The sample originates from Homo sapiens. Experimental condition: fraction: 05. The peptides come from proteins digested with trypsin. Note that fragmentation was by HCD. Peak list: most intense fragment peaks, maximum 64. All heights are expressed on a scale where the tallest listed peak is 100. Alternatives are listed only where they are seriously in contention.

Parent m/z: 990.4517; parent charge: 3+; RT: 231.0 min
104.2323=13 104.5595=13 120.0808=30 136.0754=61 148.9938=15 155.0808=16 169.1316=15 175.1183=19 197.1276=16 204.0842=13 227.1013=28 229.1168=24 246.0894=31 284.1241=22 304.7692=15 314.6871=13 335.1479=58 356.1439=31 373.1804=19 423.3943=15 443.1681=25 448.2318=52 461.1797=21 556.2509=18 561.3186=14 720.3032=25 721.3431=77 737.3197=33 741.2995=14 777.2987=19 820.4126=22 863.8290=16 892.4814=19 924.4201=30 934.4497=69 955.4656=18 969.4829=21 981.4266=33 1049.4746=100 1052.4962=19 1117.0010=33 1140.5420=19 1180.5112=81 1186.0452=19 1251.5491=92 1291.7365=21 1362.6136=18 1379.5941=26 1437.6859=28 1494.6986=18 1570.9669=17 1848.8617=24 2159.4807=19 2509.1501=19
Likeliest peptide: NMNTLYPDATPEELQAMDNVC(cam)IIC(cam)R via the M+1 peak
ID confidence: 90%
PTMs: carbamidomethylation on C21 and carbamidomethylation on C24 | Molecular formula: C123H198N34O43S4 | Monoisotopic mass: 2967.3235 Da | Share of listed intensity explained: 61% | From protein: E3 ubiquitin-protein ligase synoviolin (SYVN1, Q86TM6) | Precursor neutral mass: 2968.333 Da (M+1 peak) | Order not fixed by the main ion series: N1-M2, N3-T4, L5-Y6, P7-T10, P11-L14
Peak annotations: 175.12: y(1), 335.15: y(2), 448.23: y(3), 561.32: y(4), 721.34: y(5), 820.41: y(6), 934.45: y(7), 1049.47: y(8), 1180.51: y(9), 1251.55: y(10), 1379.59: y(11), 924.42: y(15)(2+), 246.09: b(2), 461.18: b(4), 737.32: b(6), 443.17: b(4)-H2O, 556.25: b(5)-H2O, 720.30: b(6)-NH3, 227.10: internal-PE, 284.12: internal-PDA, 356.14: internal-PEE, 136.08: Y immonium